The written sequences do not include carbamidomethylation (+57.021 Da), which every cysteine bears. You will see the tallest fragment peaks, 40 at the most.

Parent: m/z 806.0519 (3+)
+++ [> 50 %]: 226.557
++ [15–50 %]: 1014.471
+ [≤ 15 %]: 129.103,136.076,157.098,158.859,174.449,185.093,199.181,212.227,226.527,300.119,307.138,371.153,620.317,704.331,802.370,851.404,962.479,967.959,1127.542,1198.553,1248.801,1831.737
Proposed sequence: SPDALAFSEDGKAIYFTAGDNAR
Est. probability: 90%
Also possible: nothing close
Share of listed intensity explained: 33%
Observed mass: 2415.134 Da
Peak assignments:
  1014.47 y9
  704.33 y7
  136.08 Imm-Y
  300.12 b3
  1127.54 y10
  371.15 b4
  851.40 y8
  185.09 b2
  157.10 a2

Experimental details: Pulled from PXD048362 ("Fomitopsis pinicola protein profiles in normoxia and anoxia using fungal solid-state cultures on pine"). The analysed material came from Fomitopsis pinicola. Peptides were produced with trypsin as the protease. Instrument of acquisition: Orbitrap Exploris 480.